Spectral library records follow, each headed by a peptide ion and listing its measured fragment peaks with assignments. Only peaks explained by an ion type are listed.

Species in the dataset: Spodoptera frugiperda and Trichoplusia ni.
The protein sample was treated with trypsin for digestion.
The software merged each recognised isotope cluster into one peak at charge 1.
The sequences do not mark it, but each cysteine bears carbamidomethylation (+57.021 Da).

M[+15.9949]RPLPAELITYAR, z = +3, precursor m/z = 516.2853
(112.087;8.4) [R-NH3 immonium]
(136.076;77.5) [Y immonium]
(158.092;17.7) [y1-NH3]
(175.119;100.0) [y1]
(229.129;10.5) [y2-NH3]
(246.156;8.5) [y2]
(298.139;9.6) [PAE internal]
(409.221;21.4) [y3]
(510.267;81.0) [y4]
(514.281;37.7) [b4]
(561.304;40.7) [b10-NH3^2]
(611.333;15.8) [b5]
(618.370;11.6) [b6-CH4SO]
(623.352;46.0) [y5]
(682.369;22.7) [b6]
(719.408;21.0) [y6-NH3]
(747.417;28.7) [b7-CH4SO]
(811.413;64.0) [b7]
(924.490;14.4) [b8]
Probability: 0.99

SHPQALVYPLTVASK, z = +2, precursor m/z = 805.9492
(110.071;22.4) [H immonium]
(129.102;28.2) [y1-H2O]
(130.086;10.5) [y1-NH3]
(136.075;6.8) [Y immonium]
(147.113;18.7) [y1]
(173.128;3.7) [TV-CO internal]
(183.149;3.5) [PL-CO internal]
(197.103;18.9) [a2]
(198.123;10.3) [PQ-CO internal]
(200.103;2.6) [QA internal]
(201.123;4.6) [TV internal]
(207.088;6.3) [b2-H2O]
(211.144;4.0) [PL internal]
(216.134;4.2) [y2-H2O]
(225.098;100.0) [b2]
(226.119;45.5) [PQ internal]
(234.144;17.4) [y2]
(284.196;4.4) [ALV internal]
(297.155;40.2) [PQA internal]
(305.181;16.9) [y3]
(322.150;2.9) [b3]
(404.249;8.3) [y4]
(410.242;25.2) [PQAL internal]
(450.208;4.7) [b4]
(482.297;5.2) [PLTVA internal]
(505.297;10.2) [y5]
(509.307;12.6) [PQALV internal]
(521.249;10.9) [b5]
(634.331;8.1) [b6]
(672.370;12.0) [PQALVY internal]
(697.425;2.8) [y7-H2O]
(715.435;39.9) [y7]
(733.399;13.1) [b7]
(860.493;2.1) [y8-H2O]
(896.461;22.3) [b8]
(977.562;10.1) [y9]
(993.515;3.4) [b9]
(1161.687;13.3) [y11]
(1189.632;2.7) [b11-H2O]
(1272.716;2.6) [y12-NH3]
(1386.797;21.0) [y13]
Probability: 0.99

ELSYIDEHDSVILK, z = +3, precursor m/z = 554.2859
(110.072;19.0) [H immonium]
(129.103;41.8) [y1-H2O]
(130.087;36.3) [y1-NH3]
(136.076;100.0) [Y immonium]
(147.113;56.3) [y1]
(173.129;3.0) [LS-CO internal]
(199.181;21.9) [IL-CO internal]
(201.123;7.3) [LS internal]
(215.139;74.8) [a2]
(217.082;3.0) [DE-CO internal]
(223.108;87.5) [SY-CO internal]
(225.124;14.7) [b2-H2O]
(227.176;15.4) [IL internal]
(229.118;7.2) [ID internal]
(242.187;5.9) [y2-H2O]
(243.134;6.8) [b2]
(245.077;2.8) [DE internal]
(249.100;3.7) [EH-H2O internal]
(251.103;26.6) [SY internal]
(260.197;34.7) [y2]
(267.110;7.0) [EH internal]
(302.136;3.5) [DSV internal]
(312.156;11.7) [b3-H2O]
(364.125;3.7) [DEH-H2O internal]
(373.281;6.8) [y3]
(382.136;6.0) [DEH internal]
(392.182;2.9) [YID internal]
(415.219;3.2) [DSVI internal]
(439.195;4.4) [HDSV internal]
(497.164;6.6) [DEHD internal]
(559.381;8.6) [y5]
(674.409;14.4) [y6]
(811.471;39.5) [y7]
(922.500;15.3) [y8-H2O]
(940.512;13.6) [y8]
(1055.538;46.3) [y9]
(1168.622;30.4) [y10]
(1331.692;5.1) [y11]
(1418.719;3.8) [y12]
Probability: 0.99

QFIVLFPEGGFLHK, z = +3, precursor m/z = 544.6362
(110.072;23.7) [H immonium]
(120.081;100.0) [F immonium]
(129.102;11.6) [y1-H2O]
(130.087;8.0) [y1-NH3]
(147.113;9.9) [y1]
(185.165;16.6) [IV-CO internal]
(199.108;13.6) [PE-CO internal]
(213.160;18.1) [IV internal]
(217.134;1.3) [FP-CO internal]
(227.102;11.4) [PE internal]
(233.165;10.0) [FI-CO internal]
(245.128;1.6) [FP internal]
(248.138;7.5) [a2]
(258.124;9.4) [b2-H2O]
(261.159;8.9) [FI internal]
(266.161;10.5) [y2-H2O]
(276.134;11.2) [b2]
(284.124;2.0) [PEG internal]
(284.172;19.4) [y2]
(326.244;3.4) [IVL internal]
(360.227;5.0) [FIV internal]
(371.208;8.9) [b3-H2O]
(372.195;10.0) [b3-NH3]
(389.219;14.4) [b3]
(397.256;4.7) [y3]
(433.729;1.6) [y8-H2O^2]
(470.272;19.8) [b4-H2O]
(488.212;3.8) [PEGGF internal]
(488.287;9.3) [b4]
(516.268;3.8) [y9^2]
(583.361;11.7) [b5-H2O]
(658.367;27.5) [y6]
(730.429;1.3) [b6-H2O]
(769.403;6.9) [y7-H2O]
(787.409;15.9) [y7]
(866.449;1.3) [y8-H2O]
(884.461;56.0) [y8]
(1071.545;3.9) [b10-NH3]
Probability: 0.99